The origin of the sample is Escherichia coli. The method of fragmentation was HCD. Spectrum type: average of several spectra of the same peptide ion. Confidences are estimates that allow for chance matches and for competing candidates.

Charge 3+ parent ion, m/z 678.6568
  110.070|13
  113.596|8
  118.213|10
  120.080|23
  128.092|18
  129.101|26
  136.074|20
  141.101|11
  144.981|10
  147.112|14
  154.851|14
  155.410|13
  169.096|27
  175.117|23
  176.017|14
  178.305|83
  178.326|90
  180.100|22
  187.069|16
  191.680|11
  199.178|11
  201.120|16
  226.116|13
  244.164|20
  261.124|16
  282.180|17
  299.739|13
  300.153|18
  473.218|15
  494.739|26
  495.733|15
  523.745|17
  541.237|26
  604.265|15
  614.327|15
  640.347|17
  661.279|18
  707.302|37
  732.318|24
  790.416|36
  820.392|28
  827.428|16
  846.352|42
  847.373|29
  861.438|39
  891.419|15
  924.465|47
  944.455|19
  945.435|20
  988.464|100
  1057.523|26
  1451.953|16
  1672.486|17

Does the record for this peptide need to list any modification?
Yes, modified as follows: oxidation on M2 and oxidation on M16.

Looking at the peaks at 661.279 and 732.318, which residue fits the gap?
The gap equals 71.039 and corresponds to alanine (A), which has a residue mass of 71.037.

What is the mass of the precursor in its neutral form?
2032.949 Da [(m/z − 1.00728) × 3].

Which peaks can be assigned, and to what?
{"y1": 147.112, "y5": 707.302, "y6": 820.392, "y7": 891.419, "y8": 988.464, "y8++": 494.739, "b2": 261.124, "b5": 604.265, "b6": 661.279, "b7": 732.318, "b8": 846.352, "b9": 945.435, "y1-H2O": 129.101, "y7-CH4SO": 827.428, "y8-CH4SO": 924.465, "internal PAI": 282.180, "Y immonium": 136.074}

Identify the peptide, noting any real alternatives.
LM(+15.99)DDLGANVTPAIYYM(+15.99)SK (very strong)

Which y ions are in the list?
y1, y5, y6, y7 and y8.

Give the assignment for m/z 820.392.
m/z 820.392 is assigned as y6, that is, the last 6 residues (IYYMSK), charge 1+.

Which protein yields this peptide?
Thiol:disulfide interchange protein DsbG (dsbG, P77202), residues 208 to 225.

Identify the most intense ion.
That peak, m/z 988.464, is y8: the last 8 residues (PAIYYMSK), charge 1+.